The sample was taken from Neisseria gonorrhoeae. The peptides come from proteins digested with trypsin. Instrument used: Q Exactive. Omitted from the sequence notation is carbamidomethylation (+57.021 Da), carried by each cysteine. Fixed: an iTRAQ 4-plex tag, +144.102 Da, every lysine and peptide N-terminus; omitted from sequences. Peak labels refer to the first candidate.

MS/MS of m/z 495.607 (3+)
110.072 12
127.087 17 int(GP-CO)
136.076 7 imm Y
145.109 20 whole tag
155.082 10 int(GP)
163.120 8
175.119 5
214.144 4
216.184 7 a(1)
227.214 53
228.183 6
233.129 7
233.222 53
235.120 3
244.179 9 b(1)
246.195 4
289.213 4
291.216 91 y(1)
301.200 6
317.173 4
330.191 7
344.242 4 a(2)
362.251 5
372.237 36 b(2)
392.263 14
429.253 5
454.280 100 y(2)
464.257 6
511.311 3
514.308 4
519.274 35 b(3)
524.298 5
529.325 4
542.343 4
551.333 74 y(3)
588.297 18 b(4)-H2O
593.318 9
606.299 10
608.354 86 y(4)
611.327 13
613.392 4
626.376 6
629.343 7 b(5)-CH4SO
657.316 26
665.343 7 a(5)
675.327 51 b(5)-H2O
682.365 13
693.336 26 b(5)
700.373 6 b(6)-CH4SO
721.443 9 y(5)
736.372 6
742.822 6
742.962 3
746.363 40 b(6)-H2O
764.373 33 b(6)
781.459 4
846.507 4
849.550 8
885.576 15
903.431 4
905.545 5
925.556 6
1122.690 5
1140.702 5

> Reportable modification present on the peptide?
Yes: oxidation on M3.

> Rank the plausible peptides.
1) VQM[Oxidation]SSAIGPYK 0.99

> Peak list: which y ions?
y1, y2, y3, y4 and y5.

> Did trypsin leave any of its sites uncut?
No missed cleavages.